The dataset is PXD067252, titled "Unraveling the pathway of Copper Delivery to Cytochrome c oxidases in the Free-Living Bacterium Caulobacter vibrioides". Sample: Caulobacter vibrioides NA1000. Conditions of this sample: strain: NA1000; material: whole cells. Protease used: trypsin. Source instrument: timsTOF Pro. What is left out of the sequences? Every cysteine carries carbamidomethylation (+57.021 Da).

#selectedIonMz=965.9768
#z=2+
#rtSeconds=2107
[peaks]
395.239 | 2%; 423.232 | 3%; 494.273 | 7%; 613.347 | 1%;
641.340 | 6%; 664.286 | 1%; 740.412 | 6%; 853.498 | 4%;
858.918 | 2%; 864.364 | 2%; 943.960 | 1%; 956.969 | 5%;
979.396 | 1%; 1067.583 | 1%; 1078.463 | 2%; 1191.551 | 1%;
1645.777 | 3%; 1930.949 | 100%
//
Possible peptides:
- TLAHAFVIVDEAQNCSR | near certain, 99%
Mods: only the fixed ones
Molecular formula: C82H131N25O27S
Precursor mass error: +1.2 ppm
Intensity explained: 99%
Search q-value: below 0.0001
Source protein: PhoH-like protein (phoH, A0A0H3C556)
Protein positions: 217-233
Neutral mass: 1929.939 Da
Peak annotations:
664.29: y5
864.36: y7
979.40: y8
1078.46: y9
1191.55: y10
1645.78: y14
858.92: y15(2+)
423.23: b4
494.27: b5
641.34: b6
740.41: b7
853.50: b8
1067.58: b10
395.24: a4
613.35: a6
956.97: precursor-18(2+)
1930.95: precursor